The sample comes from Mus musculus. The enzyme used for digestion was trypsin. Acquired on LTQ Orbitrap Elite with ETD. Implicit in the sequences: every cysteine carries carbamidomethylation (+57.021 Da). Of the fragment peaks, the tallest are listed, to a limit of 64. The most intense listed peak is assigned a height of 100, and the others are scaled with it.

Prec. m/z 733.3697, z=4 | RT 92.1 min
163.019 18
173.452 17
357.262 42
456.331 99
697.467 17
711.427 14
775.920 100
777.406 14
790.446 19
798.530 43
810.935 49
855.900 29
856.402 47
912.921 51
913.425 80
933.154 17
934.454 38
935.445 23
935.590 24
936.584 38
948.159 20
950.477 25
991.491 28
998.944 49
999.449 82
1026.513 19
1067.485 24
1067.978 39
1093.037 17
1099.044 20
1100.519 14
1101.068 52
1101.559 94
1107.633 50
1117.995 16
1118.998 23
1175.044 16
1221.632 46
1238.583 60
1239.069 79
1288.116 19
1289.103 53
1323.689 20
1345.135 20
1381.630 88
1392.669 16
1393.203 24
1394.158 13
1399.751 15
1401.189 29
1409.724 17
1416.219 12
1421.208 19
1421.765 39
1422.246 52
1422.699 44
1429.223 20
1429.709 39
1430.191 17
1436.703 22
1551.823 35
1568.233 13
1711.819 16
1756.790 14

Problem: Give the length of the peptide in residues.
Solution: 25 residues long.

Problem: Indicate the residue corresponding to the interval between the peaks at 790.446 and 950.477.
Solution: Subtraction gives 160.031, which matches the residue mass of cysteine (C) with carbamidomethylation (160.031).

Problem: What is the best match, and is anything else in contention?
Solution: {"LSPNYVVCRDCEVTNDGHTIQVILK": 0.99}

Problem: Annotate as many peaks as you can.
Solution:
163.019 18 ?
173.452 17 ?
357.262 42 z3+
456.331 99 z4+
697.467 17 z6+
711.427 14 ?
775.920 100 z14++
777.406 14 ?
790.446 19 c7+
798.530 43 z7+
810.935 49 ?
855.900 29 c14++
856.402 47 c14++ M+1
912.921 51 c15++
913.425 80 c15++ M+1
933.154 17 ?
934.454 38 c24+++
935.445 23 ?
935.590 24 z8+
936.584 38 z8+H+
948.159 20 ?
950.477 25 c8+
991.491 28 z17++
998.944 49 c17++
999.449 82 c17++ M+1
1026.513 19 ?
1067.485 24 c18++
1067.978 39 c18++ M+1
1093.037 17 ?
1099.044 20 ?
1100.519 14 ?
1101.068 52 ?
1101.559 94 ?
1107.633 50 z10+
1117.995 16 c19++
1118.998 23 ?
1175.044 16 ?
1221.632 46 ?
1238.583 60 c21++
1239.069 79 ?
1288.116 19 c22++
1289.103 53 ?
1323.689 20 ?
1345.135 20 ?
1381.630 88 c11+
1392.669 16 ?
1393.203 24 ?
1394.158 13 ?
1399.751 15 ?
1401.189 29 c24++
1409.724 17 ?
1416.219 12 ?
1421.208 19 ?
1421.765 39 z13+
1422.246 52 ?
1422.699 44 ?
1429.223 20 ?
1429.709 39 ?
1430.191 17 ?
1436.703 22 ?
1551.823 35 ?
1568.233 13 ?
1711.819 16 ?
1756.790 14 ?

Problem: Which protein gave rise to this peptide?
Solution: Carbonic anhydrase-related protein (Ca8, P28651), residues 71 to 95.

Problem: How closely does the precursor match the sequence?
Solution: Taking 733.3679 as the calculated m/z, the error equals +2.4 ppm.

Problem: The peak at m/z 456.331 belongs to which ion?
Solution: m/z 456.331, ion z4+, the last 4 residues (VILK), charge 1+.